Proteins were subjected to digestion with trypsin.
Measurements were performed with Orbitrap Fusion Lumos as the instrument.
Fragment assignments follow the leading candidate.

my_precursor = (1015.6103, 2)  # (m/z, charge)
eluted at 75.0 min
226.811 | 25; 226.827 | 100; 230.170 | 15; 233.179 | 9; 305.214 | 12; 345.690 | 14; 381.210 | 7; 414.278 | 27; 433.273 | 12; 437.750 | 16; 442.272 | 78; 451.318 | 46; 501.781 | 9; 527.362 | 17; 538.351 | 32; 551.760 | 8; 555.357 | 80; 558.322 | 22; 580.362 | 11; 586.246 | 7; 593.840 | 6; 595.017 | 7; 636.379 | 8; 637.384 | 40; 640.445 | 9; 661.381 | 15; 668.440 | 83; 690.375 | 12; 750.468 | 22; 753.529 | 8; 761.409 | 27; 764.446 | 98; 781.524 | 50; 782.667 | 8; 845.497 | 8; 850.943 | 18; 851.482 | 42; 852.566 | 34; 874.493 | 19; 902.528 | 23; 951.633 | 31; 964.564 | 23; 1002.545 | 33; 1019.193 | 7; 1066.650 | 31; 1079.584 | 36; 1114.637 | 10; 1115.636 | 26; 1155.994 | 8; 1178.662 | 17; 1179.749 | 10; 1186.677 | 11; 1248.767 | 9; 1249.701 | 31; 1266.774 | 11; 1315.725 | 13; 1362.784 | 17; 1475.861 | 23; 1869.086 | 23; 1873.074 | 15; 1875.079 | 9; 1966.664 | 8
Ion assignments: 305.21 [whole tag]; 414.28 [a1]; 442.27 [b1]; 451.32 [y1]; 527.36 [a2]; 538.35 [y2]; 555.36 [b2]; 640.45 [a3]; 668.44 [b3]; 753.53 [a4]; 764.45 [y4]; 781.52 [b4]; 851.48 [y5]; 852.57 [b5]; 951.63 [b6]; 964.56 [y6]; 1066.65 [b7]; 1079.58 [y7]; 1178.66 [y8]; 1179.75 [b8]; 1248.77 [b9-H2O]; 1249.70 [y9]; 1266.77 [b9]; 1362.78 [y10]; 1475.86 [y11]
Proposed sequence: [TMTpro]-HILIAVDLSPESK[TMTpro]
Reliability: 99%
PTMs: a TMTpro tag on the N-terminus and a TMTpro tag on K13
Chemical formula: C80[13C]14H158N18[15N]4O26
Explained intensity: 57%
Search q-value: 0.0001
Precursor neutral mass: 2029.206 Da
Order taken from the database: P10-E11